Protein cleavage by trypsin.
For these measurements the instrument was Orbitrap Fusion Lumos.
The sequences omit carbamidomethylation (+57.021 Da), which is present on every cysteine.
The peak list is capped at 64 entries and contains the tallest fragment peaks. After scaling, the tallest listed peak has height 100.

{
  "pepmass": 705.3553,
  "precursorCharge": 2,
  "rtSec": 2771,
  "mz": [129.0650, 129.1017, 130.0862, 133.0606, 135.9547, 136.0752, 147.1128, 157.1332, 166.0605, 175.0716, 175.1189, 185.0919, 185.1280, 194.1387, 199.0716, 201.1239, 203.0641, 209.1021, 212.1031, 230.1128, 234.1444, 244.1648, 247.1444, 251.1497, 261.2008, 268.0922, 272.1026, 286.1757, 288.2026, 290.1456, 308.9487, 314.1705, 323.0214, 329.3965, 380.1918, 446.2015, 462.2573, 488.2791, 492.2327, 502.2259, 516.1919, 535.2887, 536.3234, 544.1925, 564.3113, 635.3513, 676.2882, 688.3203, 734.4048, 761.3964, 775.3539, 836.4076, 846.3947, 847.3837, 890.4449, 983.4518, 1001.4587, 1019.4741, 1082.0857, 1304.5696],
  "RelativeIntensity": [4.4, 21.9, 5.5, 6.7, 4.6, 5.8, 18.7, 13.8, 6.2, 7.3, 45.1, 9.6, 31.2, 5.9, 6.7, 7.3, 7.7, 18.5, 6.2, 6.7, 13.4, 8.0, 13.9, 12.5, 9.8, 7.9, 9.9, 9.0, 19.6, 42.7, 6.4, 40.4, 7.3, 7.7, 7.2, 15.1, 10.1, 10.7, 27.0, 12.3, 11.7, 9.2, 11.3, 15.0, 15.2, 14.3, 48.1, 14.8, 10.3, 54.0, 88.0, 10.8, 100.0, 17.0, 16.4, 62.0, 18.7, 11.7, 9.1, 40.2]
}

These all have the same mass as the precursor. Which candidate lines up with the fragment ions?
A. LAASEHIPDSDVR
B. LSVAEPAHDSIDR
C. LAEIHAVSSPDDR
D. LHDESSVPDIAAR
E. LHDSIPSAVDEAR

Which one? C, LAEIHAVSSPDDR. b and y ions with a match: 3 for A, 3 for B, 12 for C, 2 for D and 2 for E.

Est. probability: 99%
Ions assigned: 175.1189 y1 +R, 290.1456 y2 +D, 502.2259 y4 +PD, 676.2882 y6 +SS, 775.3539 y7 +V, 846.3947 y8 +A, 983.4518 y9 +H, 492.2327 y9^2+, 185.1280 b2 +LA, 314.1705 b3 +E, 564.3113 b5 +IH, 635.3513 b6 +A, 157.1332 a2, 286.1757 a3, 175.0716 internal SS, 185.0919 internal SP, 209.1021 internal HA, 251.1497 internal IH, 380.1918 internal EIH